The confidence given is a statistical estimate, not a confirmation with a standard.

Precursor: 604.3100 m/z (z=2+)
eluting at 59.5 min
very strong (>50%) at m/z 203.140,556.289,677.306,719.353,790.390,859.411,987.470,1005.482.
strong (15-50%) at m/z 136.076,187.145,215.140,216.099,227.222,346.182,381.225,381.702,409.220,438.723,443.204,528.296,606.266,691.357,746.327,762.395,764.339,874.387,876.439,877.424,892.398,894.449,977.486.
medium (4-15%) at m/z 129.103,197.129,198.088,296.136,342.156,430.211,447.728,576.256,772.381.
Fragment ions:
m/z 136.08: imm. Y
m/z 187.15: a2
m/z 197.13: b2-H2O
m/z 198.09: int(SQ-H2O)
m/z 203.14: y2
m/z 215.14: b2
m/z 216.10: int(SQ)
m/z 296.14: int(TGH)
m/z 342.16: int(GHF)
m/z 381.23: a4
m/z 409.22: b4
m/z 430.21: b8-H2O(2+)
m/z 443.20: int(TGHF)
m/z 528.30: a5
m/z 556.29: b5
m/z 691.36: a6
m/z 719.35: b6
m/z 762.40: a7
m/z 772.38: b7-H2O
m/z 790.39: b7
m/z 859.41: b8-H2O
m/z 877.42: b8
m/z 977.49: a9
m/z 987.47: b9-H2O
m/z 1005.48: b9
Possible peptides: {"ITGHFYASQLA": 0.99}
PTMs: none
Molecular formula: C56H82N14O16
Mass error: +1.8 ppm
Intensity explained: 74%
Backbone bonds with an ion: 7 of 10
Protein match: Insulin-like growth factor 2 mRNA-binding protein 3 (igf2bp3, Q9PW80)
Position in protein: 542-552
Protein's organism: Danio rerio
Observed mass: 1206.605 Da
Peptide ends: one end was not made by the enzyme

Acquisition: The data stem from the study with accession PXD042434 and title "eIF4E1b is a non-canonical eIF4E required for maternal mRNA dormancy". The sample material stems from Danio rerio. For digestion, trypsin was used. Fragmentation | HCD.